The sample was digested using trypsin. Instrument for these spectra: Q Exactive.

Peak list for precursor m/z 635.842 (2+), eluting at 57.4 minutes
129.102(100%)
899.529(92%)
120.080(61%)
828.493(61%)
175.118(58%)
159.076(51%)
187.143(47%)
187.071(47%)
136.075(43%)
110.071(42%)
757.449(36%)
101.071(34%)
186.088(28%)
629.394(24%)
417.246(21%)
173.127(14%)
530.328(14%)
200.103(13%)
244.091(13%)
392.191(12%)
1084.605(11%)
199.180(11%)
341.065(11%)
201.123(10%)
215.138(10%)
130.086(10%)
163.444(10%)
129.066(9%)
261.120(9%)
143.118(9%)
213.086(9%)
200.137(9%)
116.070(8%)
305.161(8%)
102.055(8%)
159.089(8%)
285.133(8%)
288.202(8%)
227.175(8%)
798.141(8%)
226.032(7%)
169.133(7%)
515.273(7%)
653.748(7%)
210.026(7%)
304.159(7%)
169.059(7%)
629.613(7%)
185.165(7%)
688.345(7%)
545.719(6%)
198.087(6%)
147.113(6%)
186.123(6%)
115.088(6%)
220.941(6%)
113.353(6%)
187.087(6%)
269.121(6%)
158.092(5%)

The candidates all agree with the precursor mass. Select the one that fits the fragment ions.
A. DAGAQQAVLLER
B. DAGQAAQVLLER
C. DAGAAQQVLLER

The answer is B, DAGQAAQVLLER. b and y ion matches: 9 for A, 11 for B and 9 for C.

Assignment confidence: near certain, 99%
Ion assignments: imm. Q = 101.071 | imm. E = 102.055 | y1-NH3 = 158.092 | a2 = 159.076 | b2-H2O = 169.059 | y1 = 175.118 | b2 = 187.071 | b3 = 244.091 | y2 = 304.159 | y3 = 417.246 | y4 = 530.328 | y5 = 629.394 | y6 = 757.449 | y7 = 828.493 | y8 = 899.529 | y10 = 1084.605